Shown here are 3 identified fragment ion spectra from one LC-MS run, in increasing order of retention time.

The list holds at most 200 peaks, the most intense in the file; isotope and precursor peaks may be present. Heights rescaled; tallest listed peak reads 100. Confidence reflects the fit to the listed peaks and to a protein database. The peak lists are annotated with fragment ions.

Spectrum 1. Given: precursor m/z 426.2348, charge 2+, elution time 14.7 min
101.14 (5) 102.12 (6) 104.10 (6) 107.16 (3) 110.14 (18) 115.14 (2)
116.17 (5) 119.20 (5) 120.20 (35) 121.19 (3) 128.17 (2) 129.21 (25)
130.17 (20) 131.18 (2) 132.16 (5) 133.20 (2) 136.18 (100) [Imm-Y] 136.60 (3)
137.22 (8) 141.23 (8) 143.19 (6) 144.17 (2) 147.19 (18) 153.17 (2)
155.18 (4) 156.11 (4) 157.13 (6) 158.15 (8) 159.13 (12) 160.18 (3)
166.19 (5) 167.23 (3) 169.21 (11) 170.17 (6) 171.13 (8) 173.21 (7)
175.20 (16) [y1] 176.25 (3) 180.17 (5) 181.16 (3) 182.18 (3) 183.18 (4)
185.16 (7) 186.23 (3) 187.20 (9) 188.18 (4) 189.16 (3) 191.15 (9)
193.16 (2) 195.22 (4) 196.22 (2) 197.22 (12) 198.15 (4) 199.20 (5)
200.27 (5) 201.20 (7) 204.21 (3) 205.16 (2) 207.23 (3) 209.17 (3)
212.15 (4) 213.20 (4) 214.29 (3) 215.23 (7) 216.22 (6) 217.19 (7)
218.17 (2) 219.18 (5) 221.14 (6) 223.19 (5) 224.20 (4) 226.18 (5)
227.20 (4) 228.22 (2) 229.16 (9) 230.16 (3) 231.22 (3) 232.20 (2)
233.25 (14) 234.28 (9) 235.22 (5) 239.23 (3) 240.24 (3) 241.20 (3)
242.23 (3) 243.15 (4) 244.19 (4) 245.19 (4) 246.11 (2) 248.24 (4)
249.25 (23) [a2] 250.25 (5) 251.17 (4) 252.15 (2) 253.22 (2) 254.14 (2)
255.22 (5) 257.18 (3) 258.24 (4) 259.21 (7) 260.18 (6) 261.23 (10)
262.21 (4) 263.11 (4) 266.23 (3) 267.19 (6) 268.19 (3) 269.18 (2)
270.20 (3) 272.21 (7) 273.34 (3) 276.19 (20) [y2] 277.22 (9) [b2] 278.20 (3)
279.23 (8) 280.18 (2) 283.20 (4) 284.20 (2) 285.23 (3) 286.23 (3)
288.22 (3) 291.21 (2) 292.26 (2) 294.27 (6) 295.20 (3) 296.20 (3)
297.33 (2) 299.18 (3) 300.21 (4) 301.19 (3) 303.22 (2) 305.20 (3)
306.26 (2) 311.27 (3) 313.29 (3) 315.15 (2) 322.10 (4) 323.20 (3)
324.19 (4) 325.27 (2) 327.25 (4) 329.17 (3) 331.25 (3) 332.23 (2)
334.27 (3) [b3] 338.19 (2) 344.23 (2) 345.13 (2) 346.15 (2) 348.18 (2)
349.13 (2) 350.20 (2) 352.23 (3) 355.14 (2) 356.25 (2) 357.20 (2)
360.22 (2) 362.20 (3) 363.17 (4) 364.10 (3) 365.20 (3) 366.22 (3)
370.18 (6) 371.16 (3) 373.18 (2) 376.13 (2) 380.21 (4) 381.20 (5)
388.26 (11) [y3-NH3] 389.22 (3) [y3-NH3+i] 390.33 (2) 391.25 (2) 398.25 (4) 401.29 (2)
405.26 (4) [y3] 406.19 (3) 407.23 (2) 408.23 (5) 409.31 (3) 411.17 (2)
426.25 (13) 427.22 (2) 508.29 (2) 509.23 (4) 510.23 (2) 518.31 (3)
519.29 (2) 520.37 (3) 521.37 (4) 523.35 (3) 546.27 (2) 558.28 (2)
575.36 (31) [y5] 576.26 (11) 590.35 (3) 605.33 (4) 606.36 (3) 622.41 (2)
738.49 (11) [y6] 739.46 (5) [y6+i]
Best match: LYGIETR (90%)
Matched intensity: 22% | Backbone bonds with an ion: 6 of 6 | Organism: Apis mellifera | Precursor neutral mass: 850.455 Da | Residues the ladder does not order: none

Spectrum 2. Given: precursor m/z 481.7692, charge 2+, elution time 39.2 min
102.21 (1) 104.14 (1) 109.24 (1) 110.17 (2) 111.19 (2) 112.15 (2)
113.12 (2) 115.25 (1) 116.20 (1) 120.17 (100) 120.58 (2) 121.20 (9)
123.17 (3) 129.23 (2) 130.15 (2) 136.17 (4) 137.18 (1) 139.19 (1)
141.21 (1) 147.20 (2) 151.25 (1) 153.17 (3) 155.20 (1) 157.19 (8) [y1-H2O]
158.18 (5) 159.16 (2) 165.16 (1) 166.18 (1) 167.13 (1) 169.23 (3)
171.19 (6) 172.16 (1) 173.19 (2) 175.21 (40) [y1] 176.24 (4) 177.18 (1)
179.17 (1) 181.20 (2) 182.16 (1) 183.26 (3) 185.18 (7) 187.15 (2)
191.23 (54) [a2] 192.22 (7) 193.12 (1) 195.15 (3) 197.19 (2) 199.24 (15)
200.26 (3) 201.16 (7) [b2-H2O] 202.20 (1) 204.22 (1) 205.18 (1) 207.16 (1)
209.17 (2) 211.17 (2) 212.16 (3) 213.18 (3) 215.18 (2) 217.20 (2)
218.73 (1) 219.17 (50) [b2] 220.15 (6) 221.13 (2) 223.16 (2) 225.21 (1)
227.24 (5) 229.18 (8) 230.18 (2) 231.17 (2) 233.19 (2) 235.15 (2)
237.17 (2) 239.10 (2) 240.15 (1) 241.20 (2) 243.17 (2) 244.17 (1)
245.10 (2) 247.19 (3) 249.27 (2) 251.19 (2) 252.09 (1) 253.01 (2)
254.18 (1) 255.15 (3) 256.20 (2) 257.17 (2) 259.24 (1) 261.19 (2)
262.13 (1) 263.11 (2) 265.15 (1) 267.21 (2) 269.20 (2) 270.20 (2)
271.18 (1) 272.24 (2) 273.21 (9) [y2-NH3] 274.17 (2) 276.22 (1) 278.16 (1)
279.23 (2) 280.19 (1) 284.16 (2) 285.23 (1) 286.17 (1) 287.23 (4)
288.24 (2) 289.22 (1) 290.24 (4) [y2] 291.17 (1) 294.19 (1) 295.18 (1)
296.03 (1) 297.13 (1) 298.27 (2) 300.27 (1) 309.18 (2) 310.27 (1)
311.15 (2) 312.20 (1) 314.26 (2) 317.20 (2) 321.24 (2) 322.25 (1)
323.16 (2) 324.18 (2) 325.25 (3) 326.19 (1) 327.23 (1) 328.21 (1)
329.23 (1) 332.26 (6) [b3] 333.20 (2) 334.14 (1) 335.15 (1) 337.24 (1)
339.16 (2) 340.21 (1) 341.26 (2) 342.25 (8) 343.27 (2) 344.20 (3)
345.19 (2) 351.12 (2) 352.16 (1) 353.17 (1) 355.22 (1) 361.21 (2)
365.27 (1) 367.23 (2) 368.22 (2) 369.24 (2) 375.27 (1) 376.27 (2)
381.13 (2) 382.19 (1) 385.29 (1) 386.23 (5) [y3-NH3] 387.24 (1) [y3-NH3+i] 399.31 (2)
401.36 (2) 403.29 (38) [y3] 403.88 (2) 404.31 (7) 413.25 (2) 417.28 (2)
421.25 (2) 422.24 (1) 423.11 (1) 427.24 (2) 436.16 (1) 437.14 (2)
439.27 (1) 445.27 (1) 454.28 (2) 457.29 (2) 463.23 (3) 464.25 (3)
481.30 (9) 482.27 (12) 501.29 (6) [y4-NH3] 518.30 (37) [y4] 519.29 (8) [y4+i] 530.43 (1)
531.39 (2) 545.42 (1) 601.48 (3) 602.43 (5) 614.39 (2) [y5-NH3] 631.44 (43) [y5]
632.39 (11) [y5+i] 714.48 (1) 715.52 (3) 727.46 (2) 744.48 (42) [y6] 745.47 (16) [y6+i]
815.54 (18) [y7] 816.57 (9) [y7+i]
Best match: FALLDLDR (99%)
Matched intensity: 45% | Backbone bonds with an ion: 7 of 7 | Organism: Apis mellifera | Precursor neutral mass: 961.524 Da | Residues the ladder does not order: none

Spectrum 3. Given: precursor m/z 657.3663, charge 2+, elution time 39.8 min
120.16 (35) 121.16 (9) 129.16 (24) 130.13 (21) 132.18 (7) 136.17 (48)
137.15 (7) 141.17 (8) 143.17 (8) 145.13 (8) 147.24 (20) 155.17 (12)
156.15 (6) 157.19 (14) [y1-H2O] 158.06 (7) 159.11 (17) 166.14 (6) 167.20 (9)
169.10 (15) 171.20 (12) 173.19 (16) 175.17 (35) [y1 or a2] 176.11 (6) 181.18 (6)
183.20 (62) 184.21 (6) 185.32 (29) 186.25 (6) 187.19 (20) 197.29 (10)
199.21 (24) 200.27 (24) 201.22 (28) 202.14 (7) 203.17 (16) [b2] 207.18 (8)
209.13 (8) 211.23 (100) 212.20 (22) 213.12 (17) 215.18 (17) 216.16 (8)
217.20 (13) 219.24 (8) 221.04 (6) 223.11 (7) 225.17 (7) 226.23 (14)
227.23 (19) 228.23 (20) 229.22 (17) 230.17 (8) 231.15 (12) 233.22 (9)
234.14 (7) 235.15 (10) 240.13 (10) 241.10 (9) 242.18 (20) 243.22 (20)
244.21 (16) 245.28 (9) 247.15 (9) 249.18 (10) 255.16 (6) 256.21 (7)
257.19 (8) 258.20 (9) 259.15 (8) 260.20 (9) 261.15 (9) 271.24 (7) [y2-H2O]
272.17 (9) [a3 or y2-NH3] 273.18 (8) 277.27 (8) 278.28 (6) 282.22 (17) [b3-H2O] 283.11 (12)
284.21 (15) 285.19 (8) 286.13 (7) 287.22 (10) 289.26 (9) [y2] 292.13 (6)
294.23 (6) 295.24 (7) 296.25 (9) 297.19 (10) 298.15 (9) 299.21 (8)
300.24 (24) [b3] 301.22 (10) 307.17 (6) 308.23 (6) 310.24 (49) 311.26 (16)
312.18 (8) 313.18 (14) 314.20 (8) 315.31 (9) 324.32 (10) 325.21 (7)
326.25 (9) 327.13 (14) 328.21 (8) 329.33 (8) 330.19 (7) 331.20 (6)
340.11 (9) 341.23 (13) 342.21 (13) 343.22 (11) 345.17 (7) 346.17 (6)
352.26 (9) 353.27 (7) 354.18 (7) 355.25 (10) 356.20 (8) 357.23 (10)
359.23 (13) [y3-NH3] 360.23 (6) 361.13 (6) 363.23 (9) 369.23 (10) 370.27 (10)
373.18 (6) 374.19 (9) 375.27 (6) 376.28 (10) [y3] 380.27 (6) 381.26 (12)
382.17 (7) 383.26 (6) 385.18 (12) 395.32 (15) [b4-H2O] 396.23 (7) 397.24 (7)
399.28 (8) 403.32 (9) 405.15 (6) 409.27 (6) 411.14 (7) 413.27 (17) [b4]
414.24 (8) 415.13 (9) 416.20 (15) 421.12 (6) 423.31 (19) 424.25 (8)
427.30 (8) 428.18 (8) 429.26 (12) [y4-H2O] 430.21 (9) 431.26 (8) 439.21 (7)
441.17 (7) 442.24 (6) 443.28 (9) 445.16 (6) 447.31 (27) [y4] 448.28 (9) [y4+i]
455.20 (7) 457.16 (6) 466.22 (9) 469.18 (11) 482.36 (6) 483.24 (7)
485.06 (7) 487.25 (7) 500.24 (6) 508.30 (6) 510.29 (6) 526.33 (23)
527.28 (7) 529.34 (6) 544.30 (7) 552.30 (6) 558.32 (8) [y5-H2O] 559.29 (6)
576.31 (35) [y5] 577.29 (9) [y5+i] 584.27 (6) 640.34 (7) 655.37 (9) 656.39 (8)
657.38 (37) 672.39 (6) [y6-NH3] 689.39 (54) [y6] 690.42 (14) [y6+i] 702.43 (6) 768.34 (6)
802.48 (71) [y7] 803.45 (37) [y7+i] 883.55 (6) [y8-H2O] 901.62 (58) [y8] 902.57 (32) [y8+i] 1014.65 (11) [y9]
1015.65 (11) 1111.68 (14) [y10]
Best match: MAPLVILEASNR (99%)
Matched intensity: 23% | Backbone bonds with an ion: 9 of 11 | Organism: Apis mellifera | Precursor neutral mass: 1312.718 Da | Residues the ladder does not order: M1-A2, N11-R12

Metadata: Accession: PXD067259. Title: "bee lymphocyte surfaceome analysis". The specimen is from Apis mellifera. The sample: material: hemocytes; extract: cell-surface tryptic shaving peptides. Digest: trypsin. Note that the data were acquired on Orbitrap Exploris 240 with HCD fragmentation. MS2 resolution: low (0.5 m/z tolerance).